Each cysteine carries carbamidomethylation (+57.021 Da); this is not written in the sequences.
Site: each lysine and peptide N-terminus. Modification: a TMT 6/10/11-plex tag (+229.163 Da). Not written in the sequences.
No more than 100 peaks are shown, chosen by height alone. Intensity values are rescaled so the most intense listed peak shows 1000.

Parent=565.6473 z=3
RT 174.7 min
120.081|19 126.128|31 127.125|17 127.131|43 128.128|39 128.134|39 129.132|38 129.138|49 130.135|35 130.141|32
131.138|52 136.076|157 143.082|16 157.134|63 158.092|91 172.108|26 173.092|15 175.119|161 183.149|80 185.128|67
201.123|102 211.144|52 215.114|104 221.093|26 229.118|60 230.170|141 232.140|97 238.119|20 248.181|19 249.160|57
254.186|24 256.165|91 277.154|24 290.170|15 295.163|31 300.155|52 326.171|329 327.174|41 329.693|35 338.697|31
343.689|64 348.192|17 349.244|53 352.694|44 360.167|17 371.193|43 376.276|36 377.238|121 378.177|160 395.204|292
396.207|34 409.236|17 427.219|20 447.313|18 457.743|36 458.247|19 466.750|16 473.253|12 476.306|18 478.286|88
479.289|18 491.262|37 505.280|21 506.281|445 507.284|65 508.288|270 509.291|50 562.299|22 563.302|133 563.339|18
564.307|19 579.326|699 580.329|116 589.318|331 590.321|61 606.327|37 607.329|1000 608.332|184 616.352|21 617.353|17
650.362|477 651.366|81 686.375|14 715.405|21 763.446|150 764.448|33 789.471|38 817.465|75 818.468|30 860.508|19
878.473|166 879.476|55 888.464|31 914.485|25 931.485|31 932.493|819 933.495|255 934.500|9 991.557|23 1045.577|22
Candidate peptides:
#1 FETPLDLAALYGR 99%
Calculated monoisotopic mass: 1693.9242 Da; Error: -2.4 ppm; Share of listed intensity explained: 91%; Bonds covered: 12 of 12; Protein match: Ankyrin repeat and SAM domain-containing protein 1A (ANKS1A, Q92625); Location: 182-194; Measured neutral mass: 1693.920 Da
Ion assignments:
ion	m/z
y1	175.119
y2	232.140
y3	395.204
y4	508.288
y5	579.326
y5^2+	290.170
y6	650.362
y7	763.446
y8	878.473
y9	991.557
b1	377.238
b2	506.281
b3	607.329
b5	817.465
b6	932.493
b7	1045.577
y1-NH3	158.092
y2-NH3	215.114
y3-NH3	378.177
y4-NH3	491.262
y5-NH3	562.299
b3-H2O	589.318
b4-H2O	686.375
b6-H2O	914.485
a1	349.244
a2	478.286
a5	789.471
int(AA)	143.082
int(LA-CO)	157.134
int(PL-CO)	183.149
int(LA)	185.128
int(LD-CO)	201.123
int(PL)	211.144
int(YG)	221.093
int(LD)	229.118
int(LY-CO)	249.160
int(LAA)	256.165
int(LY)	277.154
int(DLA)	300.155
int(PLD)	326.171
int(ALY)	348.192
int(DLAA)	371.193
int(TPLD)	427.219
imm. F	120.081
imm. Y	136.076
cleaved tag	230.170
reporter ion	126.128
reporter ion	127.125
reporter ion	127.131
reporter ion	128.128
reporter ion	128.134
reporter ion	129.132
reporter ion	129.138
reporter ion	130.135
reporter ion	130.141
reporter ion	131.138
int(PLD) 13C	327.174
y3 13C	396.207
a2 13C	479.289
b2 13C	507.284
y4 13C	509.291
y5 13C	580.329
b3-H2O 13C	590.321
b3 13C	608.332
y6 13C	651.366
y7 13C	764.448
b5 13C	818.468
y8 13C	879.476
b6 13C	933.495
b6 13C2	934.500

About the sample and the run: Source organism: Homo sapiens. Recorded for this sample: material: lung tissue; clinical group: never-smoker lung adenocarcinoma without EGFR or ALK alteration; extract: tryptic peptides, high-pH reversed-phase fraction, global proteome; fraction: 9. Proteolysis was carried out with trypsin. Setup: Q Exactive, HCD.